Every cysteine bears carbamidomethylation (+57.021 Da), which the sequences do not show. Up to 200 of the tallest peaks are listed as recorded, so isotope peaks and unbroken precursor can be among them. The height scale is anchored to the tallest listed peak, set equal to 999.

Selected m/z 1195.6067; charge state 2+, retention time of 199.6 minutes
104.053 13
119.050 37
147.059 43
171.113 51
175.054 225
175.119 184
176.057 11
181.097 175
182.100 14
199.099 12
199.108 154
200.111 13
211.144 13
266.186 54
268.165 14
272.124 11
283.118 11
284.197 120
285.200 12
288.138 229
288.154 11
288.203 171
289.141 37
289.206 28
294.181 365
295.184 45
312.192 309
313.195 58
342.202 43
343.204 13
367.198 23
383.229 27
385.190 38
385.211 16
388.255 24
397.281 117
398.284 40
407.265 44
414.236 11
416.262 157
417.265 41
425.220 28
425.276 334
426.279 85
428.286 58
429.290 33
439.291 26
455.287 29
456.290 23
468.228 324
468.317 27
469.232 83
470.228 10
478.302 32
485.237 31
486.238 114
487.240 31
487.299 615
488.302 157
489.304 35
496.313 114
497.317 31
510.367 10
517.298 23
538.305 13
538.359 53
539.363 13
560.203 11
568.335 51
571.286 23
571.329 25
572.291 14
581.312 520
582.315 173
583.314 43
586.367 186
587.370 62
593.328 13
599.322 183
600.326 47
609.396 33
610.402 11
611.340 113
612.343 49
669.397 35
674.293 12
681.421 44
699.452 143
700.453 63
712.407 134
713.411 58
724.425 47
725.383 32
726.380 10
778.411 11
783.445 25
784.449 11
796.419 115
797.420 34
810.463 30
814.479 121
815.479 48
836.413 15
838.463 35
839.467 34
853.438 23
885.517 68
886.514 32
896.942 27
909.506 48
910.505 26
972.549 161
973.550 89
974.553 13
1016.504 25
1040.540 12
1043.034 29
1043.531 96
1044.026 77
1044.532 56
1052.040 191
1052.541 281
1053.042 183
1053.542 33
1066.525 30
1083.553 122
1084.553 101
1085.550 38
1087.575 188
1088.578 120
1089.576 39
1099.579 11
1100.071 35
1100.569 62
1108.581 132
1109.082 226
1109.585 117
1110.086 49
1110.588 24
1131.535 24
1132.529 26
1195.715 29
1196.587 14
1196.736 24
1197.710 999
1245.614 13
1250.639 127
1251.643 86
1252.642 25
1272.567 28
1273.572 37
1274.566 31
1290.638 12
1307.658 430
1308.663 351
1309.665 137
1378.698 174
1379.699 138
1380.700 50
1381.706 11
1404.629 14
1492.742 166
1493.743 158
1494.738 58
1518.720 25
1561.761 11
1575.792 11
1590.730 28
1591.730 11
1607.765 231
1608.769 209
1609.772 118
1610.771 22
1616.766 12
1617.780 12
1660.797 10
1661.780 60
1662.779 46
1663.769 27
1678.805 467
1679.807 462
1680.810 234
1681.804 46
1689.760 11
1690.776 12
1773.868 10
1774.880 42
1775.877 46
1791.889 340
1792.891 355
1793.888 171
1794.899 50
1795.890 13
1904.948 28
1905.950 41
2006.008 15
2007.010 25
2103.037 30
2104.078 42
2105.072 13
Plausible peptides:
1) (carb)-MLPTIIADNAGYDSADLVAQLR, high, 99%
Mass error: +1.7 ppm
Intensity explained: 81%
Backbone bonds with an ion: 21 of 21
Protein: T-complex protein 1 subunit beta (CCT2, P78371)
Location: 445-466
Species: Homo sapiens
Observed mass: 2389.199 Da
Fragment assignments:
ion	m/z
y4	487.299
b5-H2O	581.312
y16	1678.805
y16 isotope	1679.807
y12	1307.658
internal LPT-H2O	294.181
y17 isotope	1792.891
y12 isotope	1308.663
y17	1791.889
internal LPTI	425.276
b4-H2O	468.228
internal LPT	312.192
y20^2 isotope	1052.541
y16 2nd isotope	1680.810
y15	1607.765
b2	288.138
y21^2 isotope	1109.082
b1	175.054
y15 isotope	1608.769
y20^2	1052.040
y10	1087.575
y5	586.367
y1	175.119
b5	599.322
y20^2 2nd isotope	1053.042
internal PT-H2O	181.097
y13	1378.698
b5-H2O isotope	582.315
y17 2nd isotope	1793.888
y2	288.203
y14	1492.742
y9	972.549
y14 isotope	1493.743
y3	416.262
y4 isotope	488.302
internal PT	199.108
y6	699.452
y13 isotope	1379.699
y12 2nd isotope	1309.665
b6	712.407
y21^2	1108.581
y11	1250.639
b10	1083.553
y7	814.479
internal LVA	284.197
y10 isotope	1088.578
y15 2nd isotope	1609.772
y21^2 2nd isotope	1109.585
b4	486.238
internal PTIIA	496.313
internal PTIIAD	611.340
b10 isotope	1084.553
y20-NH3^2	1043.531
y9 isotope	973.550
y11 isotope	1251.643
internal LPTI isotope	426.279
b4-H2O isotope	469.232
y20-NH3^2 isotope	1044.026
y8	885.517
y6 isotope	700.453
y5 isotope	587.370
y21-NH3^2 isotope	1100.569
y16-NH3	1661.780
y14 2nd isotope	1494.738
b6 isotope	713.411
internal LPT isotope	313.195
y20-NH3^2 2nd isotope	1044.532
internal VA	171.113
y13 2nd isotope	1380.700
y17 3rd isotope	1794.899
y21^2 3rd isotope	1110.086
internal PTIIAD isotope	612.343
y7 isotope	815.479
b5 isotope	600.326
y16-NH3 isotope	1662.779
y16 3rd isotope	1681.804
internal LPT-H2O isotope	295.184
a1	147.059
b5-H2O 2nd isotope	583.314
y3 isotope	417.265
y10 2nd isotope	1089.576
b10 2nd isotope	1085.550
b3	385.190
b2 isotope	289.141
y4 2nd isotope	489.304
y21-NH3^2	1100.071
y20^2 3rd isotope	1053.542
y8 isotope	886.514
internal PTIIA isotope	497.317
b4 isotope	487.240
b10-NH3	1066.525
y20-H2O^2	1043.034
y15-NH3	1590.730
y2 isotope	289.206
y16-NH3 2nd isotope	1663.769
y19 isotope	2007.010
a5	571.329
b7	783.445
y11 2nd isotope	1252.642
y15 3rd isotope	1610.771
y19	2006.008
internal PT-H2O isotope	182.100
internal PT isotope	200.111
y9 2nd isotope	974.553
internal LP	211.144
imm. M	104.053
y12-NH3	1290.638
internal LVA isotope	285.200
y15-NH3 isotope	1591.730
y13 3rd isotope	1381.706
y21-H2O^2	1099.579
b7 isotope	784.449
b1 isotope	176.057
y17-H2O	1773.868
y16-H2O	1660.797

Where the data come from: The origin of the sample is Homo sapiens. The sample: material: cells; strain: 143B.TK- and its rho0 derivative (mixed); method: SILAC labelling, Q Exactive; silac mix: rho0 cells versus parental 143B.TK- cells. Protease for the digest: trypsin. Fragmentation = HCD.